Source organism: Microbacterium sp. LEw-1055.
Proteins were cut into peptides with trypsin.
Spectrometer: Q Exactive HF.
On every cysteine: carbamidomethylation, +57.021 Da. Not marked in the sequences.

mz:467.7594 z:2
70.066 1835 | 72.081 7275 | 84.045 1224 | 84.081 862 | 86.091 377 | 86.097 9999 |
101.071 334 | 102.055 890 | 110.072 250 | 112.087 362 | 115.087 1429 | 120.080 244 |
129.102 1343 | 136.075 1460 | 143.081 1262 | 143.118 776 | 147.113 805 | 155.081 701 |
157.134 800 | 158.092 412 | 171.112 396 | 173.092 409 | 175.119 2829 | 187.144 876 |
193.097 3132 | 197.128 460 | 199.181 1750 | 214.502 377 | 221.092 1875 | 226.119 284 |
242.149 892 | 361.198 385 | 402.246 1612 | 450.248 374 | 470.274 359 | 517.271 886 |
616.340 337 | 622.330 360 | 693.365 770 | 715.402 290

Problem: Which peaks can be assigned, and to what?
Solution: 175.12 y1, 450.25 y4, 622.33 y6, 693.37 y7, 143.08 b2, 242.15 b3, 158.09 y1-17, 115.09 a2, 72.08 Imm-V, 112.09 Imm-R-17, 120.08 Imm-F

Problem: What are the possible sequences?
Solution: AAVATAFAGR
Probability: 98%

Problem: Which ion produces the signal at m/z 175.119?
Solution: m/z 175.119: y1, the last residue (R), charge 1+.

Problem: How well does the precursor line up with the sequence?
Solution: The m/z calculates to 467.7589, so the error is +1.1 ppm.

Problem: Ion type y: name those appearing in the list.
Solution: y1, y4, y6 and y7.

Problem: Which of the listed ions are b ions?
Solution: b2 and b3.